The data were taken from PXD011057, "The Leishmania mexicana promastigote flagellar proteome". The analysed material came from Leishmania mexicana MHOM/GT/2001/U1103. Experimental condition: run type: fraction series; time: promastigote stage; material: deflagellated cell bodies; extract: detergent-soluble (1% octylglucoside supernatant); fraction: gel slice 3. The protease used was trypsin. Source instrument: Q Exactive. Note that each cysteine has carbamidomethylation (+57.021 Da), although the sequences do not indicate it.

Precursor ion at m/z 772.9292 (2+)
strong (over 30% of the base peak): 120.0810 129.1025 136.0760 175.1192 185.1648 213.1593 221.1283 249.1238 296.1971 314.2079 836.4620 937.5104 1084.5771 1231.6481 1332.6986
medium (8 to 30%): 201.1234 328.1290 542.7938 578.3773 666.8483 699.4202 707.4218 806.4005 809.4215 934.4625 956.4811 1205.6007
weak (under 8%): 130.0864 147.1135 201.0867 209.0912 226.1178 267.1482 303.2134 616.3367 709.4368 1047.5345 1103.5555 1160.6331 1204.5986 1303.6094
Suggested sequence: LVTFFTEEFKRK
Match confidence: 0.99
Close rivals: -
Mods: none | Precursor mass error: +2.6 ppm | Bond coverage: 9 of 11 | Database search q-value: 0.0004 | Species: Leishmania mexicana | Residues whose order the peaks leave open: L1-V2, F9-K10
What each peak is: 147.1135 y1+, 303.2134 y2+, 578.3773 y4+, 707.4218 y5+, 836.4620 y6+, 937.5104 y7+, 1084.5771 y8+, 542.7938 y8++, 1231.6481 y9+, 1332.6986 y10+, 666.8483 y10++, 213.1593 b2+, 314.2079 b3+, 129.1025 y1-H2O+, 130.0864 y1-NH3+, 296.1971 b3-H2O+, 185.1648 a2+, 201.1234 internal VT, 221.1283 internal TF-CO, 249.1238 internal TF, 120.0810 immonium F